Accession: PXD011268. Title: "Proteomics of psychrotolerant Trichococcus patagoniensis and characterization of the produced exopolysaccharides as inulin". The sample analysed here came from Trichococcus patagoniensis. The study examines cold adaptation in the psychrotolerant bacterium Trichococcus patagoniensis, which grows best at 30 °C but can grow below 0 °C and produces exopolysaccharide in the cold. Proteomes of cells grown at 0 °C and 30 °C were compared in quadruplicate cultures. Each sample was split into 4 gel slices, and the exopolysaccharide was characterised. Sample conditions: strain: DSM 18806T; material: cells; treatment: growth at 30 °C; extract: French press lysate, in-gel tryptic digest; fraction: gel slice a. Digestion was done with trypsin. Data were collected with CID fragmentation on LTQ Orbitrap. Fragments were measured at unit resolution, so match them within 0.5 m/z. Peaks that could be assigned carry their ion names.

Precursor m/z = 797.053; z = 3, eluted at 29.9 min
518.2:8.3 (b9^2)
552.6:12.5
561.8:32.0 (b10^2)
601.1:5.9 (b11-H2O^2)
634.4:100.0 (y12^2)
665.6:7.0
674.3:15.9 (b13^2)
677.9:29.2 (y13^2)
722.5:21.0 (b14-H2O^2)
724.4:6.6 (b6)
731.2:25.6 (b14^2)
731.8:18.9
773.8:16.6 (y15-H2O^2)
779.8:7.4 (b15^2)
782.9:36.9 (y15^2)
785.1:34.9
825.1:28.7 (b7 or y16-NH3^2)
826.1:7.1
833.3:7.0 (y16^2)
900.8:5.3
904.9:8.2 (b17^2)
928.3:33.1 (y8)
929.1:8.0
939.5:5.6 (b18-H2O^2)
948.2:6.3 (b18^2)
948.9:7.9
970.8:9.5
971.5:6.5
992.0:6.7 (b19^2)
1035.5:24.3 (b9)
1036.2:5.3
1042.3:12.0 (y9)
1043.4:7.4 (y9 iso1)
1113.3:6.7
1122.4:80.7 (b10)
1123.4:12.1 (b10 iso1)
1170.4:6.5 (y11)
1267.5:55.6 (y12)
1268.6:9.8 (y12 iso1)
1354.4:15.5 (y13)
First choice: GYREAFTPLSPGANPSYSSPYK
Confidence: 0.99
Alternatives: none close
Mods: none; Theoretical neutral mass: 2388.1386 Da; Matched intensity: 83%; Backbone bonds with an ion: 11 of 21; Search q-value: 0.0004; Protein match: Formate acetyltransferase (C8U37_10680, A0A2T5IM95); Position in protein: 622-643